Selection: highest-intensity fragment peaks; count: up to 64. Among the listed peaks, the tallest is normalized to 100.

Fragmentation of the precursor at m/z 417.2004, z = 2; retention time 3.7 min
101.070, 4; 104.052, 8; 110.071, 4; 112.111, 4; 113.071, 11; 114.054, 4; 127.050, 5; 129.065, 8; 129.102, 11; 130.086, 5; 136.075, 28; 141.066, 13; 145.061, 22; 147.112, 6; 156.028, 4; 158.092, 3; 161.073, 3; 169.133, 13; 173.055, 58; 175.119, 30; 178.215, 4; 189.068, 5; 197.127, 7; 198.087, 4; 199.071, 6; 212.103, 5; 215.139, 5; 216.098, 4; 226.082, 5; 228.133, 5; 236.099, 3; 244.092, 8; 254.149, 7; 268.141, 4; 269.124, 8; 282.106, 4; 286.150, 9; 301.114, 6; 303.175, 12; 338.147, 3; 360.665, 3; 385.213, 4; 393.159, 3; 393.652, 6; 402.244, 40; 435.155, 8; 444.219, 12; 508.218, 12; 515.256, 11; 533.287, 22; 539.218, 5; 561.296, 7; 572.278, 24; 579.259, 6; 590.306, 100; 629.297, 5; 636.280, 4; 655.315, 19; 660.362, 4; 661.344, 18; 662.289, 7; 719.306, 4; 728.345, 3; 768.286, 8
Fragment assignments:
101.070  imm. Q
104.052  imm. M
129.065  internal GA
145.061  a2
158.092  y1-NH3
161.073  internal GM-CO
173.055  b2
175.119  y1
189.068  internal GM
216.098  a3
226.082  b3-H2O
228.133  internal VQ
244.092  b3
286.150  y2-NH3
301.114  b4
303.175  y2
402.244  y3
533.287  y4
590.306  y5
661.344  y6
Best candidate: DGAGMVQR
Assignment confidence: 99%
Modifications: none; Molecular formula: C32H56N12O12S; Calculated mass: 832.3861 Da; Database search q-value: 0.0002; Order not fixed by the main ion series: D1-G2

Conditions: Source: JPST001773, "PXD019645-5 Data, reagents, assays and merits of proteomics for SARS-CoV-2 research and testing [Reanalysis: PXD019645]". Cleavage enzyme: trypsin. The data come from Orbitrap Fusion Lumos.